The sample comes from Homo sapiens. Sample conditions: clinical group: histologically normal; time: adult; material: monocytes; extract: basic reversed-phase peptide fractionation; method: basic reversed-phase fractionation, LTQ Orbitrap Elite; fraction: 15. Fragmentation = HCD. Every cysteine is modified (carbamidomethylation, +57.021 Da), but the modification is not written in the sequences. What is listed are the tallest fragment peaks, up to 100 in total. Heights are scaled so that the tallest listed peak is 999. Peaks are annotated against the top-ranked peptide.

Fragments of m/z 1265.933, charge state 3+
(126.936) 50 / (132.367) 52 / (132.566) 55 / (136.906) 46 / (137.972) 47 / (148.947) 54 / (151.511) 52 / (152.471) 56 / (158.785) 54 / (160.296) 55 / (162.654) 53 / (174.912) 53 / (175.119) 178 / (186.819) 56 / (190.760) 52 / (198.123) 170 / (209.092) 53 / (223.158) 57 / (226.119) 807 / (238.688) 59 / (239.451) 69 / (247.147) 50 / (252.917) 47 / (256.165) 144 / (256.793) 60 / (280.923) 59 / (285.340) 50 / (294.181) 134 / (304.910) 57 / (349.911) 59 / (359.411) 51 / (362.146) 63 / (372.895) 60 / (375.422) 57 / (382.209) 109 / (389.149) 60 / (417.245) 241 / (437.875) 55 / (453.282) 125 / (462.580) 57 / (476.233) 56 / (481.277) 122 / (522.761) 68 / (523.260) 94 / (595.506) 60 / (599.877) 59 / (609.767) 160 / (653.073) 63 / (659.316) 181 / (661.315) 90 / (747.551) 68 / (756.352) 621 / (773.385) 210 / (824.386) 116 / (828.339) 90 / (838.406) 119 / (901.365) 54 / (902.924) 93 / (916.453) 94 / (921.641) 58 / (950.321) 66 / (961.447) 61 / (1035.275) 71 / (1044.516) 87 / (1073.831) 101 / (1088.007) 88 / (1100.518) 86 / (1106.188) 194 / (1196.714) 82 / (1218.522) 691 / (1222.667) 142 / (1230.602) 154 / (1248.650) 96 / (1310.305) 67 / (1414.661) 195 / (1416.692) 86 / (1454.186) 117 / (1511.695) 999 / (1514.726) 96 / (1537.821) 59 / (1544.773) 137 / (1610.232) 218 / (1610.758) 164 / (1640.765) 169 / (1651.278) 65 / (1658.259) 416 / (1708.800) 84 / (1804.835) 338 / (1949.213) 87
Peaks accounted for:
ion	m/z
y1 +R	175.119
y3 +LE	417.245
y5 +ED	661.315
y6 +Y	824.386
y7 +H	961.447
y9 +PC	1218.522
y9^2+	609.767
y11 +PV	1414.661
y12 +P	1511.695
y12^2+	756.352
y13 +E	1640.765
y28^2+	1658.259
b3 +VGV	256.165
b5 +PQ	481.277
a5	453.282
PPV internal	294.181
GVPQ internal	382.209
QME internal	389.149
Peptide candidates:
  VGVPQPPSEGPITHQWSVQMEPPVPCHYEDLER (confidence 0.90)
PTMs: only the fixed ones
Elemental formula: C168H251N45O52S2
Organism: Homo sapiens
Precursor neutral mass: 3794.777 Da